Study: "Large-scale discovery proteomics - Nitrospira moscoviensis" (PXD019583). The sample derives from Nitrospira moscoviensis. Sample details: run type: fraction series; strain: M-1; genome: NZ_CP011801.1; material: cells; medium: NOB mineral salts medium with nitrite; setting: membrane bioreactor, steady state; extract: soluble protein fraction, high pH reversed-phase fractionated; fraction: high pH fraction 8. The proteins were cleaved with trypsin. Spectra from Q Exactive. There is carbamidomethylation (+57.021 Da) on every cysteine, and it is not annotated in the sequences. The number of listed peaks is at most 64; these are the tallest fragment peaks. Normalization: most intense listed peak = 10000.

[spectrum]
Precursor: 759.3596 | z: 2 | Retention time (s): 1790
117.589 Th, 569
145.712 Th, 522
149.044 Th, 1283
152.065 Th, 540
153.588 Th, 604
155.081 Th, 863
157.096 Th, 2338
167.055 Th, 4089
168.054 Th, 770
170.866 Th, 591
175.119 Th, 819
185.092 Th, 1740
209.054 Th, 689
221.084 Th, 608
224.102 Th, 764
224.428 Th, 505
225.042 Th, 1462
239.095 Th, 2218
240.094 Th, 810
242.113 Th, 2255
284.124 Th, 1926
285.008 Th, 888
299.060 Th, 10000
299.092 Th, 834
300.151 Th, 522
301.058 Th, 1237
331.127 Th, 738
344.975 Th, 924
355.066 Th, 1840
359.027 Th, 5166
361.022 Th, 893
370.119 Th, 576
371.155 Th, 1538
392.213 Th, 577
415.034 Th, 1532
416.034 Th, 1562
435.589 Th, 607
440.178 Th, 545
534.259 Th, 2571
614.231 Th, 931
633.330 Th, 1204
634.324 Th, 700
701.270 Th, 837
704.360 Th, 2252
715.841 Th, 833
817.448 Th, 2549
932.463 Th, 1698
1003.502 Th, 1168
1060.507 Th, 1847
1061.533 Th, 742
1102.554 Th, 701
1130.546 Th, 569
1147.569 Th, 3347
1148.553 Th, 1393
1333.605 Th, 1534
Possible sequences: {"SPGESGADIAVGSSQR": "99%"}
Molecular formula: C60H100N20O26; Precursor error: -4.7 ppm; Share of listed intensity explained: 36%; Cleavages seen: 11 of 15; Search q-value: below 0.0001; Observed mass: 1516.705 Da; Residues whose order the peaks leave open: S5-G6, G12-Q15
Fragment matches:
| m/z | ion |
|---|---|
| 175.119 | y1 |
| 534.259 | y5 |
| 633.330 | y6 |
| 704.360 | y7 |
| 817.448 | y8 |
| 932.463 | y9 |
| 1003.502 | y10 |
| 1147.569 | y12 |
| 715.841 | y15 2+ |
| 185.092 | b2 |
| 242.113 | b3 |
| 371.155 | b4 |
| 701.270 | b8 |
| 1130.546 | y12-NH3 |
| 224.102 | b3-H2O |
| 440.178 | b5-H2O |
| 157.096 | a2 |
| 284.124 | internal PGE |